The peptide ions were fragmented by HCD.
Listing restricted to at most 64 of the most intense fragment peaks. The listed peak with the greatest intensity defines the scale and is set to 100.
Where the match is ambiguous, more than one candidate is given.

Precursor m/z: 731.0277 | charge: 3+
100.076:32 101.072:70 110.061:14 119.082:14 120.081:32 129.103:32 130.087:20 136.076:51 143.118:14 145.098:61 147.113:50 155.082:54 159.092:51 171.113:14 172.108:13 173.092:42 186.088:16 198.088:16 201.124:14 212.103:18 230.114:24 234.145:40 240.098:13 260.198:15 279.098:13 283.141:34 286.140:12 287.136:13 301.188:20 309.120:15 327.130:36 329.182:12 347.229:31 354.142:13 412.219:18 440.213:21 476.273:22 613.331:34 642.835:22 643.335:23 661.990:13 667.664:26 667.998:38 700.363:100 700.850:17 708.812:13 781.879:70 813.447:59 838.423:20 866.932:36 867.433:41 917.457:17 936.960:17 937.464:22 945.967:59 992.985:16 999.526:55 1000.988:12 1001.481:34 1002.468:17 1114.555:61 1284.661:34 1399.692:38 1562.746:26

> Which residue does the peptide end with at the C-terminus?
The residue is lysine (K).

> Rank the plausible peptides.
ATQGTGLYDGLDWLSHELSK
Reliability: confident

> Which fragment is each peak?
y6 = 700.363, imm. Q = 101.072, y13^2+ = 781.879, y9 = 1114.555, a2 = 145.098, y17^2+ = 945.967, y7 = 813.447, y8 = 999.526, b2-18 = 155.082, imm. Y = 136.076, imm. W = 159.092, y1 = 147.113, b2 = 173.092, y15^2+ isotope = 867.433, y2 = 234.145, y12 = 1399.692, y15^2+ = 866.932, y18-17^2+ = 1001.481, y11 = 1284.661, y5 = 613.331, b3-18 = 283.141, y1-18 = 129.103, y3 = 347.229, y13 = 1562.746, internal TQ = 230.114, y11^2+ isotope = 643.335, y17-18^2+ isotope = 937.464, y11^2+ = 642.835, y4 = 476.273, y1-17 = 130.087, y14^2+ = 838.423, internal TQ-18 = 212.103, y17-18^2+ = 936.960, y16^2+ = 917.457, internal QG = 186.088, internal LS = 201.124, internal GL-28 = 143.118, internal GL = 171.113, internal TQG = 287.136, internal YD = 279.098, internal SHE = 354.142, internal GTGL = 329.182, y18-18^2+ = 1000.988, internal DGL = 286.140

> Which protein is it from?
ADP-ribosylation factor 5 (ARF5, P84085), residues 160 to 179.

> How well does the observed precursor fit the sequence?
Using the theoretical m/z of 731.0270, one obtains an error of +0.9 ppm.

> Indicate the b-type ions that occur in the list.
b2.